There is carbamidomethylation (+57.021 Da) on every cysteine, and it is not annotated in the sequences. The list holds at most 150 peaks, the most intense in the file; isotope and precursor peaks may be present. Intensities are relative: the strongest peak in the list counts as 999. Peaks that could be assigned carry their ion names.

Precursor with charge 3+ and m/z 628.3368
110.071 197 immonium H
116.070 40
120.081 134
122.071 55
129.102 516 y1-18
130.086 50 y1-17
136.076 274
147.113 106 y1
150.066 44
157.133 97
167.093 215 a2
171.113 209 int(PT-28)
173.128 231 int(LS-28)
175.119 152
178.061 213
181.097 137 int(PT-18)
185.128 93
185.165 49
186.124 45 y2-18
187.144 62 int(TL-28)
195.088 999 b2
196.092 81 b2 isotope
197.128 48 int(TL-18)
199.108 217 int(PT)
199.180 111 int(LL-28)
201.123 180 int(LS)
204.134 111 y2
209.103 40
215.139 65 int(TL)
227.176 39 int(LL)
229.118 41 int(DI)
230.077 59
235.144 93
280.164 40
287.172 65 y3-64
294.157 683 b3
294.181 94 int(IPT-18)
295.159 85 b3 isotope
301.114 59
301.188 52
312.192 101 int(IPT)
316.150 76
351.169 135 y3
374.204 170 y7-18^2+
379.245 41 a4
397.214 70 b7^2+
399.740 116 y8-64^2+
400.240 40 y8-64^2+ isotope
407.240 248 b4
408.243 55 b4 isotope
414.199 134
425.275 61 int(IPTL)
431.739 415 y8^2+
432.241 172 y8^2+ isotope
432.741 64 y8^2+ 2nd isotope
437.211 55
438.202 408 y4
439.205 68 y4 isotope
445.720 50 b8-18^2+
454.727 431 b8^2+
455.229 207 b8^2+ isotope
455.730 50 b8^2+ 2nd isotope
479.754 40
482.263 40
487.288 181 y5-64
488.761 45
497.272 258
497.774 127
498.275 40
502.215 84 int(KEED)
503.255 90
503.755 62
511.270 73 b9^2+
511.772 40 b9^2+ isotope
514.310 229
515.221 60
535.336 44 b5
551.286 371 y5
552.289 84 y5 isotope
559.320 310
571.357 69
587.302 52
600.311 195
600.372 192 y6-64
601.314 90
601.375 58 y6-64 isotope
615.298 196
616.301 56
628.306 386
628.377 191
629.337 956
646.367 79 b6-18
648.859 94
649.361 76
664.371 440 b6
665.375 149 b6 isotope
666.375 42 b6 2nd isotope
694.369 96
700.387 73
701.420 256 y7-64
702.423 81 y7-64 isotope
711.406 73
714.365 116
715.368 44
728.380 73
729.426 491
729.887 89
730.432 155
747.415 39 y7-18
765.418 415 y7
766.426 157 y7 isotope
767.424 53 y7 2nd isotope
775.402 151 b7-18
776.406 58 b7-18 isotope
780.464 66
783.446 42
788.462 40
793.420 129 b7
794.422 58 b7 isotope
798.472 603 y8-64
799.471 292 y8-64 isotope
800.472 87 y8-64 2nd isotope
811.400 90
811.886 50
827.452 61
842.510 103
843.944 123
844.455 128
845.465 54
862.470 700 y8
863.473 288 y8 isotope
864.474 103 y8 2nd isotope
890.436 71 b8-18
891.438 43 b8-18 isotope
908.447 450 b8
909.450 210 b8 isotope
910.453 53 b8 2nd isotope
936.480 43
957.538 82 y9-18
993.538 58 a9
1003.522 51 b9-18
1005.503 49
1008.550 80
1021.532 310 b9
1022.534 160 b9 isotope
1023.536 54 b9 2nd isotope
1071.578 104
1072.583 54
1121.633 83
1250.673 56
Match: GHVIKEEDIPTLLSM(ox)GK
Certainty: confident
Chemical formula: C82H139N21O27S | Calculated mass: 1881.9870 Da | Bonds covered: 14 of 16 | Precursor neutral mass: 1881.989 Da | Residues the ladder does not order: G1-H2, T11-L12

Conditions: Proteolysis: trypsin. The instrument in this experiment was Orbitrap Exploris 480; ions were fragmented by HCD.